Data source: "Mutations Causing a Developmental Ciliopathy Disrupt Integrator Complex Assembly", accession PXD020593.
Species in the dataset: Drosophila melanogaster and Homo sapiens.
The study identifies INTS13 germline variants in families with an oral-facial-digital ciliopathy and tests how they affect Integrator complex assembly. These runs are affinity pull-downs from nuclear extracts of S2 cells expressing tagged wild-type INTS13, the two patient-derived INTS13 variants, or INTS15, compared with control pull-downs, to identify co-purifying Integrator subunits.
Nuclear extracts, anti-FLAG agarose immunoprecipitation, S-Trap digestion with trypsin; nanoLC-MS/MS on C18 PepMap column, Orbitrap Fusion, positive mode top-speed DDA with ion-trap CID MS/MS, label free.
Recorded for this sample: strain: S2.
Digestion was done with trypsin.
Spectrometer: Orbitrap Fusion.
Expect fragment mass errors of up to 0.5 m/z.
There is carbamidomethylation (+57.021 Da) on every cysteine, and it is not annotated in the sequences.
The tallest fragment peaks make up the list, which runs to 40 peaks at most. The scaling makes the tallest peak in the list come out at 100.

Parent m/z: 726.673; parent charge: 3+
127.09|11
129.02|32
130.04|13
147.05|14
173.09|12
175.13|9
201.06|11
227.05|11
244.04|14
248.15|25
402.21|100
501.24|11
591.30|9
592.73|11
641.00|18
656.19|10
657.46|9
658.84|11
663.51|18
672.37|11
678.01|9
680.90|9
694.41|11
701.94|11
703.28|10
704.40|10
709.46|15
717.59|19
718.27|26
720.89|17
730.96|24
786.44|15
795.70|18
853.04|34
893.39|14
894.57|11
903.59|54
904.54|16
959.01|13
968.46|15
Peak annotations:
| m/z | ion |
|---|---|
| 147.05 | y1 +K |
| 248.15 | y2 +T |
| 704.40 | y6 |
| 402.21 | y10+++ |
| 658.84 | y11++ +L |
| 730.96 | y13++ +GS |
| 795.70 | y14++ +E |
| 853.04 | y15++ +D |
| 903.59 | y16++ +T |
| 968.46 | y17++ +E |
| 173.09 | b2 +GD |
| 244.04 | b3 +A |
| 718.27 | b7 |
| 129.02 | y1-H2O |
| 786.44 | y14-H2O++ |
| 959.01 | y17-H2O++ |
| 720.89 | prec-H2O+++ |
Top candidate: GDAETDEGSLNEKQEVLDTK
Probability: 0.99
Formula: C88H144N24O40; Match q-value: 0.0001